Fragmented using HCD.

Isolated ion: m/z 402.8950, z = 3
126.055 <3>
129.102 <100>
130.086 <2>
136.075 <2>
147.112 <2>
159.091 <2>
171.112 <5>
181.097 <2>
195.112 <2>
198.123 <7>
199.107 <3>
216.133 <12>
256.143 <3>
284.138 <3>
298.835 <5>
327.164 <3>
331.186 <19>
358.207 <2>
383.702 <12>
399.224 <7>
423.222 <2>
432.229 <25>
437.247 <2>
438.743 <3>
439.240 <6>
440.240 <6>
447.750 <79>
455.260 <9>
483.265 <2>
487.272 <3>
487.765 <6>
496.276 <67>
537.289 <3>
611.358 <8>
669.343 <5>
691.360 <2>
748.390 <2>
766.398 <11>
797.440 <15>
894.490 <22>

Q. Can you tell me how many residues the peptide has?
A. The peptide has 11 residues.

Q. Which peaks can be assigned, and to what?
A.
m/z 147.112: y1 +K
m/z 358.207: y4 +PGG
m/z 455.260: y5 +P
m/z 611.358: y6 +R
m/z 797.440: y7 +W
m/z 399.224: y7^2+
m/z 894.490: y8 +P
m/z 447.750: y8^2+
m/z 298.835: y8^3+
m/z 496.276: y9^2+ +P
m/z 331.186: y9^3+
m/z 216.133: b2 +SK
m/z 129.102: y1-18
m/z 130.086: y1-17
m/z 439.240: y8-17^2+
m/z 487.765: y9-17^2+
m/z 198.123: b2-18
m/z 199.107: b2-17
m/z 195.112: PP internal
m/z 256.143: PW-28 internal
m/z 284.138: PW internal
m/z 440.240: PWR internal
m/z 537.289: PPWR internal
m/z 691.360: PWRPPG internal
m/z 159.091: imm(W)

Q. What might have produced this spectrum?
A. SKPPWRPPGGK
Probability: 99%